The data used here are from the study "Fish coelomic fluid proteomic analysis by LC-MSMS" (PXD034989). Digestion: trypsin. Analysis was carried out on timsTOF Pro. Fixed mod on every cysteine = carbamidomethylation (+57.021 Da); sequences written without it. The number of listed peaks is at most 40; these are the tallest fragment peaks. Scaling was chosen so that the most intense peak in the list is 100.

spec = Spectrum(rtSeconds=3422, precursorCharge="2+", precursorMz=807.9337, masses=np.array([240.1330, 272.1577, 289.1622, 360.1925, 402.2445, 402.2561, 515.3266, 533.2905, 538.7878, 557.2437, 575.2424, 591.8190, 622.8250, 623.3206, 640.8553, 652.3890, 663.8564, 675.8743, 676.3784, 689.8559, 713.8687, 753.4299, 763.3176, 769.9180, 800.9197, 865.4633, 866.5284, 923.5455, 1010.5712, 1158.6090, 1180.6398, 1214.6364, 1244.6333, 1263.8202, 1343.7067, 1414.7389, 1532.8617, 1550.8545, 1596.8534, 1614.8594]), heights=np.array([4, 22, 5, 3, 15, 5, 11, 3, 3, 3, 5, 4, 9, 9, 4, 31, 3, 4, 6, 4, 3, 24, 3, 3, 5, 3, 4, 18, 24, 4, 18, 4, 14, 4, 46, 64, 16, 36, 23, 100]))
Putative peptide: SLAVSM[Oxidation]SGLTHILNR
Probability correct: 99%
Close rivals: nothing close
Mods: oxidation on M6; Calculated mass: 1613.8559 Da; Error: -1.9 ppm; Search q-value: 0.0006; Neutral mass: 1613.853 Da; Order not shown by the fragments: S1-L2, S5-M6, N14-R15
Peaks accounted for: 1614.8594 -> precursor, 1414.7389 -> y13, 1343.7067 -> y12, 652.3890 -> y5, 753.4299 -> y6, 1010.5712 -> y9, 272.1577 -> b3, 1180.6398 -> y11-CH4SO, 923.5455 -> y8, 402.2445 -> y3, 1244.6333 -> y11, 515.3266 -> y4, 622.8250 -> y11++, 289.1622 -> y2, 866.5284 -> y7, 663.8564 -> b13++